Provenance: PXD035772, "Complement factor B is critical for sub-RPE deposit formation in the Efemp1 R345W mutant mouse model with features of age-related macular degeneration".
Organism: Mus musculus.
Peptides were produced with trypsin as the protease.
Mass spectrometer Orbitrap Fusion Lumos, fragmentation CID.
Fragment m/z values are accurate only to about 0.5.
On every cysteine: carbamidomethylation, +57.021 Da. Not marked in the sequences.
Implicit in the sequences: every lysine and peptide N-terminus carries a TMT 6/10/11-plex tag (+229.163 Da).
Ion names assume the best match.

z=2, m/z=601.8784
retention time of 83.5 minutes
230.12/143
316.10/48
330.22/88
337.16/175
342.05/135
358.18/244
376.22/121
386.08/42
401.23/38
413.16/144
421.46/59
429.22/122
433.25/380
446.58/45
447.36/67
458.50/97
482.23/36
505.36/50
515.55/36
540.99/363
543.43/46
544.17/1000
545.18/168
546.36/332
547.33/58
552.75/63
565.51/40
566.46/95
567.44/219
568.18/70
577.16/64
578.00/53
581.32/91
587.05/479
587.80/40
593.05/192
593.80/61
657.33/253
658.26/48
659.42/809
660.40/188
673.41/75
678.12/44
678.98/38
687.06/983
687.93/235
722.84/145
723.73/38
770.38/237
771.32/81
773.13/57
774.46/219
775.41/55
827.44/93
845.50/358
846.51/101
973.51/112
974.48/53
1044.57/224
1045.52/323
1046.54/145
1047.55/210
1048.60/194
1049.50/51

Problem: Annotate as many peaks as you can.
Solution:
ion	m/z
y1	376.22
y2	433.25
y3	546.36
y4	659.42
y5	774.46
y6	845.50
b1	358.18
b2	429.22
b3	544.17
b4	657.33
b5	770.38
b6	827.44
a1	330.22
a2	401.23
p-H2O 2+	593.05
b3 M+1	545.18
y3 M+1	547.33
b4 M+1	658.26
y4 M+1	660.40
b5 M+1	771.32
y5 M+1	775.41
y6 M+1	846.51

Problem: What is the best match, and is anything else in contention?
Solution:
  QADIIGK	90%
  QSTLPAK	10%

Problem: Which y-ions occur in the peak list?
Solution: y1, y2, y3, y4, y5 and y6.

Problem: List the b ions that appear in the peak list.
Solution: b1, b2, b3, b4, b5 and b6.

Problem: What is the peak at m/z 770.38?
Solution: The peak at m/z 770.38 is b5: the first 5 residues (QADII), charge 1+.

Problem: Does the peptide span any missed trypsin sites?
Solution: None present.